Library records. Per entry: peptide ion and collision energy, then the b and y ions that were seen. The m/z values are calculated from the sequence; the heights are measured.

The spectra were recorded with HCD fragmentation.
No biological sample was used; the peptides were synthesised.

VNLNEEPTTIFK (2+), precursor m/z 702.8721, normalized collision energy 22
{147.113, 0.090} y1
{214.119, 1.000} b2
{294.181, 0.310} y2
{327.203, 0.350} b3
{407.265, 0.080} y3
{441.246, 0.140} b4
{508.313, 0.050} y4
{539.774, 0.030} y9²⁺
{570.288, 0.160} b5
{596.316, 0.410} y10²⁺
{609.361, 0.020} y5
{653.338, 0.230} y11²⁺
{699.331, 0.160} b6
{706.413, 0.780} y6
{835.456, 0.440} y7
{964.499, 0.390} y8
{998.479, 0.020} b9
{1078.542, 0.630} y9
{1111.563, 0.050} b10
{1191.626, 0.450} y10
{1258.631, 0.020} b11
{1305.668, 0.030} y11

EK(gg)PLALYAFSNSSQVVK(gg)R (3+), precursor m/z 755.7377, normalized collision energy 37
{175.119, 0.620} y1
{372.188, 0.440} b2
{417.257, 0.410} y2
{465.258, 0.050} b7²⁺
{500.777, 0.030} b8²⁺
{516.325, 0.670} y3
{582.325, 0.050} b4
{615.394, 0.710} y4
{653.362, 0.230} b5
{743.452, 0.510} y5
{766.446, 0.720} b6
{830.484, 0.870} y6
{917.516, 0.740} y7
{929.509, 0.160} b7
{1000.546, 0.200} b8
{1031.559, 0.620} y8
{1118.591, 1.000} y9
{1265.660, 0.530} y10
{1336.697, 0.340} y11
{1499.760, 0.180} y12
{1612.844, 0.050} y13
{1683.881, 0.050} y14

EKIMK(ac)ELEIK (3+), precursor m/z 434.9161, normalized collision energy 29
{147.113, 0.710} y1
{251.665, 0.080} y4²⁺
{258.145, 0.080} b2
{260.197, 1.000} y2
{371.229, 0.810} b3
{389.239, 0.350} y3
{401.239, 0.200} y6²⁺
{457.754, 0.070} b7²⁺
{466.760, 0.070} y7²⁺
{502.324, 0.940} y4
{587.349, 0.070} y9²⁺
{631.366, 0.920} y5
{672.375, 0.030} b5
{801.472, 0.250} y6
{932.512, 0.060} y7

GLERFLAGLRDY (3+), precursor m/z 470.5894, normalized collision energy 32
{171.113, 0.090} b2
{182.081, 0.040} y1
{228.632, 0.010} b4²⁺
{283.650, 0.010} y4²⁺
{297.108, 0.010} y2
{302.166, 0.010} b5²⁺
{312.161, 0.020} y5²⁺
{347.680, 0.030} y6²⁺
{358.708, 0.020} b6²⁺
{453.209, 0.120} y3
{456.257, 0.140} b4
{555.806, 0.130} y9²⁺
{566.293, 0.110} y4
{603.325, 0.240} b5
{614.844, 0.010} b11²⁺
{620.328, 1.000} y10²⁺
{623.315, 0.760} y5
{676.870, 0.010} y11²⁺
{694.352, 0.610} y6
{716.409, 0.170} b6
{787.446, 0.040} b7
{807.436, 0.030} y7
{844.468, 0.020} b8
{954.504, 0.020} y8

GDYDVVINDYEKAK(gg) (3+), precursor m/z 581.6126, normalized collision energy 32
{131.081, 0.200} y1²⁺
{173.056, 0.190} b2
{261.156, 0.230} y1
{332.193, 0.300} y2
{336.119, 0.130} b3
{376.701, 0.030} y5²⁺
{434.214, 0.030} y6²⁺
{451.146, 0.430} b4
{460.288, 0.460} y3
{491.235, 0.090} y7²⁺
{547.777, 0.050} y8²⁺
{550.214, 0.290} b5
{589.330, 0.560} y4
{597.312, 0.050} y9²⁺
{649.283, 0.140} b6
{752.394, 0.460} y5
{867.421, 0.560} y6
{981.464, 1.000} y7
{1094.548, 0.330} y8
{1193.616, 0.070} y9

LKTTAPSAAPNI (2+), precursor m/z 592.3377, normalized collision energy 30
{132.102, 0.090} y1
{242.186, 0.070} b2
{246.145, 0.110} y2
{343.198, 1.000} y3
{385.724, 0.010} b8²⁺
{414.235, 0.090} y4
{421.243, 0.010} b9²⁺
{515.319, 0.170} b5
{526.790, 0.060} b11²⁺
{612.372, 0.020} b6
{669.357, 0.220} y7
{699.404, 0.020} b7
{740.394, 0.040} y8
{770.441, 0.100} b8
{841.478, 0.540} b9
{1052.573, 0.100} b11
{1070.584, 0.020} y11

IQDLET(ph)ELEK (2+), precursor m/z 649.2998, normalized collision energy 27
{147.113, 0.090} y1
{242.150, 0.540} b2
{276.155, 0.060} y2
{357.177, 0.220} b3
{389.239, 0.060} y3
{470.261, 0.040} b4
{518.282, 0.060} y4
{592.758, 0.220} y9²⁺
{599.304, 0.020} b5
{699.296, 0.070} y5
{828.339, 0.110} y6
{941.423, 0.170} y7
{1056.450, 1.000} y8
{1184.508, 0.020} y9